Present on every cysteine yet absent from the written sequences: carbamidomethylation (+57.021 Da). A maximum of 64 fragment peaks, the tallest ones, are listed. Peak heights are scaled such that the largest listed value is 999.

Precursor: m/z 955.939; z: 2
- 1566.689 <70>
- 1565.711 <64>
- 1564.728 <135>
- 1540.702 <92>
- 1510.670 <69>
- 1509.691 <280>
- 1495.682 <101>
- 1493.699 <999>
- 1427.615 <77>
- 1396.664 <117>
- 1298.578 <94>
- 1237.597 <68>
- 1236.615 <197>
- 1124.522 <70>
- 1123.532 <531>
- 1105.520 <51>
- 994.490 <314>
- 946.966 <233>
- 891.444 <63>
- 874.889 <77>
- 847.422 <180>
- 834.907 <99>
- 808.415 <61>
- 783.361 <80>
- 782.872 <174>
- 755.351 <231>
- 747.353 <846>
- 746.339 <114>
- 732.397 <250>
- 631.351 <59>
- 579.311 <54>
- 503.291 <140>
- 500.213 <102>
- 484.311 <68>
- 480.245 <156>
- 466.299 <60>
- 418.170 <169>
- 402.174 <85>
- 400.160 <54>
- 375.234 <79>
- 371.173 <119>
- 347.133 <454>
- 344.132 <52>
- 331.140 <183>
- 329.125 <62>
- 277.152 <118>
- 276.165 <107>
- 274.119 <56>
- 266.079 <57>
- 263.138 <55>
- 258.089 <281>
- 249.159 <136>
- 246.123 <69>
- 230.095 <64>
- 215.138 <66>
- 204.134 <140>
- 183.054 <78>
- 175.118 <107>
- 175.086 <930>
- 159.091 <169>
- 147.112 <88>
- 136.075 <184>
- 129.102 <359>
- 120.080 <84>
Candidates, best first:
1. SGW(+15.99)APCIEFDTQGAVTR (confidence 70%)
Observed mass: 1909.863 Da
Assignments:
ion	m/z
imm F	120.080
imm W	159.091
y1	175.118
PC-28 internal	230.095
W(+15.99)A-28 internal	246.123
PC internal	258.089
W(+15.99)A internal	274.119
y2	276.165
b3-18	329.125
GW(+15.99)A internal	331.140
b3	347.133
PCI internal	371.173
y3	375.234
b4-18	400.160
b4	418.170
PCIE internal	500.213
y5	503.291
y6	631.351
y7	732.397
y13^2	747.353
y14^2	782.872
y8	847.422
y9	994.490
y10-18	1105.520
y10	1123.532
y11	1236.615
y13	1493.699
y14	1564.728

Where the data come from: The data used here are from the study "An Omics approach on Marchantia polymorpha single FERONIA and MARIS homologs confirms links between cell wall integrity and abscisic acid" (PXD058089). Sample organism: Marchantia polymorpha. The sample: run type: fraction series; material: thallus with rhizoids; pooled conditions: Tak-1, Tak-2, Mpfer-1, Mpmri-1; extract: strong cation exchange fractionation; fraction: SCX fraction 6. Peptides were generated by digestion with trypsin. Fragmentation by HCD; spectra measured on Q Exactive Plus.